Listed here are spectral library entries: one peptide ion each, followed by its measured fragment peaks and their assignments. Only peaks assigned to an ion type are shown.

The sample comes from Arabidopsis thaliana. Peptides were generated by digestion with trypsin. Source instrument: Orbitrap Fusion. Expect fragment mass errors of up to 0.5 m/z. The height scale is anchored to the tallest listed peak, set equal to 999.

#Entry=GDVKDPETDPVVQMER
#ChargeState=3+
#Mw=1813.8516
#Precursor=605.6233
m/z, I, label
175.1, 129, y1
272.0, 91, b3
418.3, 79, y3-NH3
429.9, 234, y7++
435.3, 189, y3
470.3, 76, b9-H2O++
497.2, 90, b5-H2O
515.3, 296, b5
545.2, 111, y4-H2O
548.4, 250, y14+++
563.2, 520, y4
662.3, 999, y5
663.3, 207, y5 isotope
708.6, 148, y12++
741.3, 144, b7
742.2, 79, b7 isotope
761.4, 329, y6
762.4, 119, y6 isotope
842.4, 80, b8
858.5, 691, y7
859.5, 275, y7 isotope
957.4, 430, b9
958.5, 228, b9 isotope
973.5, 86, y8
Confidence: 99%

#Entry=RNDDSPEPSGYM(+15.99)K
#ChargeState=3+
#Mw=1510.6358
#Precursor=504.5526
m/z, I, label
254.2, 43, b2-NH3
271.3, 44, b2
294.3, 106, y2 or b5++
349.6, 179, y6++
386.2, 83, b3
501.2, 498, b4
502.2, 103, b4 isotope
514.3, 67, y4
570.2, 472, b5-H2O
588.2, 999, b5
589.1, 257, b5 isotope
601.3, 168, y5
602.3, 69, y5 isotope
698.3, 472, y6
699.3, 149, y6 isotope
809.4, 51, y7-H2O
814.4, 256, b7
815.4, 75, b7 isotope
Confidence: 99%

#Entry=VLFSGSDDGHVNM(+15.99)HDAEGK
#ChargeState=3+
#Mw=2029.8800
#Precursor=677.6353
m/z, I, label
185.2, 515, a2
656.5, 348, y6
836.5, 665, y16++
910.0, 999, y17++
917.4, 441, y8
Confidence: 99%

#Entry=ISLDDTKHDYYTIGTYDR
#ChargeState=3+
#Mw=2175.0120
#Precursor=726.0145
m/z, I, label
136.0, 215, imm. Y
173.1, 349, a2
175.1, 381, y1
201.1, 251, b2
456.1, 655, b8++
611.3, 999, y5
612.3, 249, y5 isotope
702.4, 235, y11++
817.2, 277, y13++
825.5, 472, y7
826.4, 186, y7 isotope
862.4, 380, b15++
931.8, 285, y15++
979.5, 293, y16-H2O++
988.6, 908, y8 or y16++
1032.1, 663, y17++
1151.5, 504, y9
1152.6, 259, y9 isotope
1266.6, 227, y10
1403.6, 297, y11
Confidence: 99%

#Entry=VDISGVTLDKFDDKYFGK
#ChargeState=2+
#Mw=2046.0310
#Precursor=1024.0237
m/z, I, label
204.0, 266, y2
351.2, 525, y3
444.3, 257, a5
472.2, 272, b5
514.3, 297, y4
642.3, 693, y5
643.3, 254, y5 isotope
788.7, 468, y13++
851.6, 262, y15-H2O++
917.1, 999, y16++
922.5, 307, b16++
1019.6, 426, y8
1147.5, 673, y9
1262.6, 360, y10
1375.7, 254, y11
1376.7, 259, y11 isotope
1476.8, 371, y12
Confidence: 99%

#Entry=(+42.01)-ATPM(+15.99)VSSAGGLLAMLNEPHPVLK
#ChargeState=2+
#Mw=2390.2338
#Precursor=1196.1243
m/z, I, label
441.2, 367, b4-H2O
456.3, 499, y4
540.3, 334, b5-H2O
625.0, 307, y11++
690.5, 552, y6
691.4, 301, y6 isotope
819.4, 361, y7
917.4, 450, b10
933.4, 373, y8
1046.5, 541, y9
1089.5, 748, y21++
1177.6, 301, y10
1248.7, 999, y11
1361.5, 253, y12
1531.9, 436, y14
1589.1, 456, y15
1660.1, 515, y16
1834.0, 540, y18
Confidence: 99%